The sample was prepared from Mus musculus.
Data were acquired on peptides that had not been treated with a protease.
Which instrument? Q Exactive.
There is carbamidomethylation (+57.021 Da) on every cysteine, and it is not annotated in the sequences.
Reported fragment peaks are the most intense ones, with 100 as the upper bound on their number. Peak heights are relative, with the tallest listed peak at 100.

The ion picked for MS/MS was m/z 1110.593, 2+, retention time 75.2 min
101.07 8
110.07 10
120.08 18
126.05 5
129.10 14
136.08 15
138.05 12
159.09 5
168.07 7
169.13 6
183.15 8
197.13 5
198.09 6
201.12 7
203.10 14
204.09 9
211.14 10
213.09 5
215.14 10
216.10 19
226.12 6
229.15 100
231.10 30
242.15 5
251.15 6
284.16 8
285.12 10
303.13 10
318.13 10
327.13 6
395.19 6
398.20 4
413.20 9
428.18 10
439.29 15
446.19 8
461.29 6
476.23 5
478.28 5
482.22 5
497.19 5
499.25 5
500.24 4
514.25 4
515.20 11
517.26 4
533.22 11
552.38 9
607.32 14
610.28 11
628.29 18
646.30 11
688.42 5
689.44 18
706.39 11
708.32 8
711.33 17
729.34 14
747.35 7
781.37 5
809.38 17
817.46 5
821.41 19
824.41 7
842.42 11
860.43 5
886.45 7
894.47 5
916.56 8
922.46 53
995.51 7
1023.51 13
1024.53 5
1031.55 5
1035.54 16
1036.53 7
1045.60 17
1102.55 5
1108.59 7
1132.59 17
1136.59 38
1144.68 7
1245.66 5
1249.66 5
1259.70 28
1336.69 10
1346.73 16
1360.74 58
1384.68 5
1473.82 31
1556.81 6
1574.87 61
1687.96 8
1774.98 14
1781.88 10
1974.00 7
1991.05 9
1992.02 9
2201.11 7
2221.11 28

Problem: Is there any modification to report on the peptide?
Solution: No, there is none to report.

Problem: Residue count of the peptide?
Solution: The peptide is 20 residues long.

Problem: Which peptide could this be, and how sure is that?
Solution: TESQSLTLTDVENLHLPLPL, firm, 99%

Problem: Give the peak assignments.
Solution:
m/z 101.07: immonium Q
m/z 110.07: immonium H
m/z 197.13: internal LT-18
m/z 198.09: internal SQ-18
m/z 201.12: internal SL
m/z 203.10: a_2
m/z 211.14: y_2-18
m/z 213.09: b_2-18
m/z 215.14: internal LT
m/z 216.10: internal SQ
m/z 229.15: y_2
m/z 231.10: b_2
m/z 251.15: internal LH
m/z 285.12: internal SQS-18
m/z 303.13: internal SQS
m/z 318.13: b_3
m/z 428.18: b_4-18
m/z 439.29: y_4
m/z 446.19: b_4
m/z 461.29: internal LHLP
m/z 515.20: b_5-18
m/z 533.22: b_5
m/z 552.38: y_5
m/z 628.29: b_6-18
m/z 646.30: b_6
m/z 689.44: y_6
m/z 729.34: b_7-18
m/z 747.35: b_7
m/z 842.42: b_8-18
m/z 860.43: b_8
m/z 916.56: y_8
m/z 1036.53: b_19-17^2+
m/z 1045.60: y_9
m/z 1144.68: y_10
m/z 1259.70: y_11
m/z 1360.74: y_12
m/z 1473.82: y_13
m/z 1574.87: y_14
m/z 1687.96: y_15
m/z 1774.98: y_16
m/z 1781.88: b_16
m/z 1974.00: b_18-18
m/z 1992.02: b_18

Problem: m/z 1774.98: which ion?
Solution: m/z 1774.98, ion y_16, the last 16 residues (SLTLTDVENLHLPLPL), charge 1+.

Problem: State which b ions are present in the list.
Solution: b2, b3, b4, b5, b6, b7, b8, b16 and b18.

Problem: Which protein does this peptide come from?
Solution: Beta-casein (CSN2, P02666, Bos taurus), residues 135 to 154.

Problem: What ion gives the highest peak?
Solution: The ion observed at m/z 229.15 is y_2. It represents the last 2 residues (PL), charge 1+.